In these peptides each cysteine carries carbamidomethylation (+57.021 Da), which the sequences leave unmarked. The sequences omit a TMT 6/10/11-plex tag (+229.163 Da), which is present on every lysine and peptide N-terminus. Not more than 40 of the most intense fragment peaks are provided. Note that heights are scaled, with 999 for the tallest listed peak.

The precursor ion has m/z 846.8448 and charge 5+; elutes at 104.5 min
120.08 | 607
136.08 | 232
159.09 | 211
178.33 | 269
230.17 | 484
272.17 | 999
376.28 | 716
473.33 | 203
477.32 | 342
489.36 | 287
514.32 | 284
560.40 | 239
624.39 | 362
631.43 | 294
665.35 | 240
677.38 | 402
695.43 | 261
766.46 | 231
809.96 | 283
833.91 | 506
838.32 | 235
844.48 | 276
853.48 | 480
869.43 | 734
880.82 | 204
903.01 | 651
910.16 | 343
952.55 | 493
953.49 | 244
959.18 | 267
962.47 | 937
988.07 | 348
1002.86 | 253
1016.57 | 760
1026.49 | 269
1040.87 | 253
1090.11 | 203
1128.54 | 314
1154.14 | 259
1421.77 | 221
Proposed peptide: GVQYLNEIKDSVVAGFQWATKEGALCEENMR, 90%
Formula: C178[13C]12H300N45[15N]3O56S2; Theoretical neutral mass: 4229.1858 Da; Precursor mass error: +0.4 ppm; Bonds covered: 13 of 30; Observed mass: 4229.188 Da
Peak annotations: 120.08 (imm(F)), 136.08 (imm(Y)), 159.09 (imm(W)), 230.17 (whole tag), 514.32 (b3+), 677.38 (b4+), 809.96 (b10++), 833.91 (y12++), 838.32 (y6+), 844.48 (b11-H2O++), 853.48 (b11++), 869.43 (y13++), 903.01 (b12++), 952.55 (b13++), 962.47 (y14++), 988.07 (b14++), 1016.57 (b15++), 1026.49 (y15++), 1090.11 (b16++), 1128.54 (y17++), 1154.14 (b17++)

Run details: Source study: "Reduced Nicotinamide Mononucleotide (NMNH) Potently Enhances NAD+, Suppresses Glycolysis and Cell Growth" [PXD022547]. Sample organism: Homo sapiens. Sample conditions: material: cultured cells. Digestion protease: trypsin. Tandem mass spectra were obtained on Orbitrap Fusion Lumos by means of HCD fragmentation.